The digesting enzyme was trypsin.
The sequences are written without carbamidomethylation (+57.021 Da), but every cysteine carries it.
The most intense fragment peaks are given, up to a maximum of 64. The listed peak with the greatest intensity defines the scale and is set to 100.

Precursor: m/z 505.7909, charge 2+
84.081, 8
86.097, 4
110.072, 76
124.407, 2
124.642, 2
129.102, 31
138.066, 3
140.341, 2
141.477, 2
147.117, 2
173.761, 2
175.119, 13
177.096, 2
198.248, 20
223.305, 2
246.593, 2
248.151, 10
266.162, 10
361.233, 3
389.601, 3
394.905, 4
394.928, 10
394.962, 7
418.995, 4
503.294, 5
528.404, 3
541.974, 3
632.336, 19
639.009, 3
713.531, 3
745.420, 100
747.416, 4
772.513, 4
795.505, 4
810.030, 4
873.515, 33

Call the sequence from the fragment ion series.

With m/z 505.7909 and charge 2+, the precursor has a neutral mass of 1009.567 Da.

Here is the y series, read from the C-terminus and starting from water plus a proton (19.018):
y1 175.119: +156.101 = R
y 503.294: +328.175 = a gap of unknown composition
y 632.336: +129.042 = E
y 745.420: +113.084 = L/I
y 873.515: +128.095 = K
How far from the last y ion to MH+? 137.06 = H

Sequence with mass gaps: HKLE[gap 328.175]R. Leu and Ile weigh the same, so both are written L.

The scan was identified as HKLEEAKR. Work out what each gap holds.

The gap of 328.175 is EAK, calculated 328.175.
Total: 1009.567 Da calculated, 1009.567 Da from the precursor.

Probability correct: 99%
Matched peaks: Imm-K-NH3 (84.08), Imm-L/I (86.10), Imm-H (110.07), y(1) (175.12), b(2)-H2O (248.15), b(2) (266.16), b(3)-H2O (361.23), y(4) (503.29), y(5) (632.34), y(6) (745.42), y(7) (873.52)